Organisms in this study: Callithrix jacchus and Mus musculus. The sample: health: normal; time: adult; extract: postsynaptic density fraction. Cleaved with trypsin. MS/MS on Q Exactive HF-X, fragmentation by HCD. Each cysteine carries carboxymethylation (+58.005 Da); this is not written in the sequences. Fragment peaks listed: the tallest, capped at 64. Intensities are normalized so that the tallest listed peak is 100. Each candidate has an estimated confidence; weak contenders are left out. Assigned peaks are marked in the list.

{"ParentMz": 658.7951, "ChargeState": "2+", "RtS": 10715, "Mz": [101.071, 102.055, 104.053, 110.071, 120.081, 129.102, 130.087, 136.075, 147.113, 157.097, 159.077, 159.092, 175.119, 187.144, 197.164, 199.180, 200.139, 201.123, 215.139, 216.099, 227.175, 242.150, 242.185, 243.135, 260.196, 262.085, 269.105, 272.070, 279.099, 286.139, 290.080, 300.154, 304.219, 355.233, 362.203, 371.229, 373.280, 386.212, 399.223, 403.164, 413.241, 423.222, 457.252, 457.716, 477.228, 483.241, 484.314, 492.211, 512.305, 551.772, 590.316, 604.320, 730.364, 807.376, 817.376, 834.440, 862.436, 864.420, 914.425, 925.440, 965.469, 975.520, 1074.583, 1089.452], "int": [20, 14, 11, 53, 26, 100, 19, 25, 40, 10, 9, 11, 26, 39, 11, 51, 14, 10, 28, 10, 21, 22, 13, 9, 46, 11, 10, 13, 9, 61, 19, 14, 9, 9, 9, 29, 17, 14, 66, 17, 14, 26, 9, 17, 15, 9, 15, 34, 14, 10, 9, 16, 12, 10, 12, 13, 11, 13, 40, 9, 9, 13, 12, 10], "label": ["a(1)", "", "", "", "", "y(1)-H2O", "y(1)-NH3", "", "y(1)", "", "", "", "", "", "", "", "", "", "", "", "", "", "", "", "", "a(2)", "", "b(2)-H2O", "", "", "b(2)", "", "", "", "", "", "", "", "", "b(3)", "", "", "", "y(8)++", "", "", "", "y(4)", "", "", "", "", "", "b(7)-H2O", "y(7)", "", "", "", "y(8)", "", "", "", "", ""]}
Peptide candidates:
* QCLPPLDPSCK	0.99
PTMs: only the fixed ones
Monoisotopic mass: 1315.5788 Da
Explained intensity: 27%
Bond coverage: 5 of 10
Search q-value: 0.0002
Source protein: DNA-dependent protein kinase catalytic subunit (PRKDC, A0A5F4W476)
Protein positions: 1498-1508
Organism: Callithrix jacchus
Observed mass: 1315.576 Da
Order not shown by the fragments: Q1-C2, P5-D7, P8-C10